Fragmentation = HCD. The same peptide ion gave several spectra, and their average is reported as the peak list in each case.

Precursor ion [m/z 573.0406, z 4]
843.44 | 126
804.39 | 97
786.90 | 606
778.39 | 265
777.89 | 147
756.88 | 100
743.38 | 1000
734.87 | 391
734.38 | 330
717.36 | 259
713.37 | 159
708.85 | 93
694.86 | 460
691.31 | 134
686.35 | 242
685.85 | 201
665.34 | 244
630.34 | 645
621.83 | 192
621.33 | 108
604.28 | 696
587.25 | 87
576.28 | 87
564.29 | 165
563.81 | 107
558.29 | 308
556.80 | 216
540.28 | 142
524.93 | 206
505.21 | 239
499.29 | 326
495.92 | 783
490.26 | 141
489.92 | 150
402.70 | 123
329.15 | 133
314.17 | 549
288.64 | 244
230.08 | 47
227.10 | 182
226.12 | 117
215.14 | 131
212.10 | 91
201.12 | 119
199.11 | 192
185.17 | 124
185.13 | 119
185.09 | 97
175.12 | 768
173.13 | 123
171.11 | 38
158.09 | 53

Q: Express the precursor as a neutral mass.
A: Result 2288.133 Da; calc: (m/z − 1.00728) × 4.

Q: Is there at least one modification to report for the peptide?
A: Yes, report oxidation on M1.

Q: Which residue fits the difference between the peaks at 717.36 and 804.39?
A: gap=87.03; residue=serine (S); residue mass=87.03

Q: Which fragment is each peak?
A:
158.09	y1-17
173.13	internal IS-28
175.12	y1
185.09	internal SP
199.11	internal PE-28
201.12	internal IS
227.10	internal PE
230.08	internal ND
329.15	internal NDV
402.70	b7^2
495.92	y12^3
499.29	y8^2
505.21	b4
524.93	y13^3
540.28	b5-64
556.80	y9^2
576.28	a5
587.25	b5-17
604.28	b5
621.33	y10-18^2
621.83	y10-17^2
630.34	y10^2
685.85	y11-18^2
686.35	y11-18^2+i
694.86	y11^2
717.36	b6
734.38	y12-18^2
734.87	y12-17^2
743.38	y12^2
777.89	y13-18^2
778.39	y13-17^2
786.90	y13^2
804.39	b7
843.44	y14^2

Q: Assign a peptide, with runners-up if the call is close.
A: M(+15.99)KNDVISPEFDENGRPLRR
Match probability: 99%
Competing matches: n/a

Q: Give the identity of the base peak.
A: m/z 743.38, ion y12^2, the last 12 residues (PEFDENGRPLRR), charge 2+.

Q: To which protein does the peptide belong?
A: tRNA (guanine-N(7)-)-methyltransferase (trmB, P0A8I5), residues 1 to 19.